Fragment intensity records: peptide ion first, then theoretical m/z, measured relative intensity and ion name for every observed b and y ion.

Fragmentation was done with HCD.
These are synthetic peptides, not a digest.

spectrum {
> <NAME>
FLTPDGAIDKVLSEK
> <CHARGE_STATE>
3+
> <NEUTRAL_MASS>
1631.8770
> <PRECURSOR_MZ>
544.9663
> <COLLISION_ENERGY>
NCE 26
Mass	Relative %	Ion
686.870	100	y13(2+)
636.346	60	y12(2+)
261.160	22	b2
362.207	8	b3
743.412	7	y14(2+)
530.306	5	y10(2+)
587.819	5	y11(2+)
147.113	3	y1
931.546	2	y8
818.462	2	y7
703.435	2	y6
1059.604	2	y10
352.221	2	y6(2+)
1174.631	2	y11
476.271	2	y4
363.187	1	y3
575.340	1	y5
409.735	1	y7(2+)
}

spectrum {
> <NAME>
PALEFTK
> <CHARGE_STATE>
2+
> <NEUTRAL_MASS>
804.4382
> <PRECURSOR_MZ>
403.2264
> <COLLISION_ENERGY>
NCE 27
Mass	Relative %	Ion
708.393	100	y6
637.356	76	y5
169.097	46	b2
147.113	23	y1
395.229	21	y3
524.271	17	y4
248.160	16	y2
411.224	13	b4
282.181	9	b3
558.292	8	b5
659.340	2	b6
}

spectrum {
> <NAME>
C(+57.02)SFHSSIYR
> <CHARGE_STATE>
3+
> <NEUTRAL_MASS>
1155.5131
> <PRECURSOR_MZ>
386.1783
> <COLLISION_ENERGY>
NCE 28
Mass	Relative %	Ion
338.182	100	y2
625.330	86	y5
381.698	73	y6(2+)
538.298	44	y4
451.266	33	y3
498.749	32	y8(2+)
175.119	22	y1
455.233	17	y7(2+)
762.389	15	y6
266.602	14	b4(2+)
310.118	5	b5(2+)
248.070	5	b2
532.197	5	b4
}

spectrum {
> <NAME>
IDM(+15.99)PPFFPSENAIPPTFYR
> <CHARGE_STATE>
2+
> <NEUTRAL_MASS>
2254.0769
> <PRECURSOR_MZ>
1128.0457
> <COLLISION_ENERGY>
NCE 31
Mass	Relative %	Ion
780.404	100	y6
940.473	36	y16(2+)
1391.695	23	y12
864.396	10	b7
376.154	5	b3
683.351	4	y5
1538.764	3	y13
893.488	3	y7
1078.568	2	y9
338.182	2	y2
485.251	2	y3
175.119	2	y1
964.525	2	y8
1475.688	2	b13
229.118	2	b2
473.206	1	b4
1294.643	1	y11
1207.611	1	y10
1782.885	1	y15
1362.604	1	b12
891.946	1	y15(2+)
570.259	1	b5
769.886	1	y13(2+)
1177.523	1	b10
696.351	1	y12(2+)
1013.990	1	y17(2+)
1879.938	1	y16
1685.832	1	y14
}

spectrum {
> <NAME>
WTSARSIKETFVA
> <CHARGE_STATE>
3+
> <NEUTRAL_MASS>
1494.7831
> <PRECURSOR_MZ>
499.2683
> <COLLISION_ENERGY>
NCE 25
Mass	Relative %	Ion
655.359	100	y12(2+)
604.835	79	y11(2+)
654.341	78	b11(2+)
703.875	44	b12(2+)
288.134	25	b2
189.123	23	y2
802.421	13	b7
580.807	7	b10(2+)
}

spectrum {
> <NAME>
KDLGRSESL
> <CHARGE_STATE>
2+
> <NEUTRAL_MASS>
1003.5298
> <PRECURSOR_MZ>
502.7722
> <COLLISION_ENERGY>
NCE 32
Mass	Relative %	Ion
876.442	100	y8
761.415	61	y7
648.331	30	y6
244.129	8	b2
219.134	8	y2
437.225	7	b8(2+)
132.102	5	y1
393.709	5	b7(2+)
786.410	5	b7
357.213	3	b3
591.310	2	y5
873.442	2	b8
570.336	1	b5
414.235	1	b4
657.368	1	b6
435.209	1	y4
}